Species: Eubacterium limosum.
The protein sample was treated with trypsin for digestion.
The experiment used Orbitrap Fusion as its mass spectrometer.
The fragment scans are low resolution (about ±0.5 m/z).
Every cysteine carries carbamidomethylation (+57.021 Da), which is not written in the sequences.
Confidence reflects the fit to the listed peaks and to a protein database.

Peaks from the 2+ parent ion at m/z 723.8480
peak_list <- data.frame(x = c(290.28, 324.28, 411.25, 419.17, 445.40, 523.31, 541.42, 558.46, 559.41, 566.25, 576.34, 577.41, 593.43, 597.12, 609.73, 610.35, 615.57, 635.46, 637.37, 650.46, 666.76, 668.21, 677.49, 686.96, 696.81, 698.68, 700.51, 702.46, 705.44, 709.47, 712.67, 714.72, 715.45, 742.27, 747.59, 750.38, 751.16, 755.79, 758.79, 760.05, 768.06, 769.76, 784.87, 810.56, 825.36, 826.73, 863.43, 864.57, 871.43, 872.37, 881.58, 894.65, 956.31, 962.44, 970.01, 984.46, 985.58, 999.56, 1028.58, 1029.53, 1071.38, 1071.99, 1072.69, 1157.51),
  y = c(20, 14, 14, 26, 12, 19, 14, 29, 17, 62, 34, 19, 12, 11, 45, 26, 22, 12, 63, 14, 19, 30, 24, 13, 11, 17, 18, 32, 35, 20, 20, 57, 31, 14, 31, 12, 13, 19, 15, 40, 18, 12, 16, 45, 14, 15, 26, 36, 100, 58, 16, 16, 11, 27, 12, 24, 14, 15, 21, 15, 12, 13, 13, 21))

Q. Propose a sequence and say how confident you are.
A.
1. DLFSLFSAFEDR, confident

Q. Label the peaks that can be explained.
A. y2+ 290.28 | y3+ 419.17 | y4+ 566.25 | b5+ 576.34 | y10++ 609.73 | y5+ 637.37 | b6-H2O+ 705.44 | p-H2O++ 714.72 | b7+ 810.56 | b8-H2O+ 863.43 | y7+ 871.43 | y7+ 13C 872.37 | b8+ 881.58 | y8+ 984.46 | y8+ 13C 985.58 | b9+ 1028.58 | b9+ 13C 1029.53 | b10+ 1157.51

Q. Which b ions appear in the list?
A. b5, b7, b8, b9 and b10.

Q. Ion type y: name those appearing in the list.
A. y2, y3, y4, y5, y7, y8 and y10.

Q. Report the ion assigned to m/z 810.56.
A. m/z 810.56 is due to b7+, that is, the first 7 residues (DLFSLFS), charge 1+.